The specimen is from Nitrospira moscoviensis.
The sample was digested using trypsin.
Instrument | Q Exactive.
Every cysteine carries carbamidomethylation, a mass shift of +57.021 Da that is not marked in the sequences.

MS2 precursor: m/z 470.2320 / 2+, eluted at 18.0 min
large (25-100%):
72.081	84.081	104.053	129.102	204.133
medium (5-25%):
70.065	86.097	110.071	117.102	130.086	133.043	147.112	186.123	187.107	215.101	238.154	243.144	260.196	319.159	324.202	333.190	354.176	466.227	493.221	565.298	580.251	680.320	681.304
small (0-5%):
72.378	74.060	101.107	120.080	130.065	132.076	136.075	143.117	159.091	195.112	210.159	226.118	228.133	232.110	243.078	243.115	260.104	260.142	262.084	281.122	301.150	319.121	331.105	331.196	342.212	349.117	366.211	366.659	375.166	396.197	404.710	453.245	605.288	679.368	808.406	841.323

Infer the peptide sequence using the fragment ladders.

For precursor m/z 470.2320 and charge 2+: neutral mass 938.449 Da.

With water plus a proton (19.018) as the starting point, the y ladder from the C-terminus reads:
y1 147.112: +128.094 = K
y2 204.133: +57.021 = G
y3 319.159: +115.026 = D
y4 466.227: +147.068 = F
y5 565.298: +99.071 = V
y6 680.320: +115.022 = D
y7 808.406: +128.086 = K
The last y ion falls 131.05 short of MH+, which corresponds to M

The b-ion series, read from the N-terminus, with a start of 1.007 (one proton):
b2 260.142: +259.135 = a gap (could be K + M, in either order)
b3 375.166: +115.024 = D

matched_peptide = MKDVFDGK; calculated_mass = 938.453 Da.

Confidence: confident
What each peak is: Imm-V 72.081, Imm-K-NH3 84.081, Imm-K 101.107, Imm-M 104.053, Imm-F 120.080, y1-H2O 129.102, y1-NH3 130.086, y1 147.112, y2-H2O 186.123, y2-NH3 187.107, y2 204.133, b2-NH3 243.115, b2 260.142, y3-H2O 301.150, y3 319.159, b3 375.166, y7-NH3++ 396.197, y7++ 404.710, y4 466.227, y5 565.298, y6 680.320, y7 808.406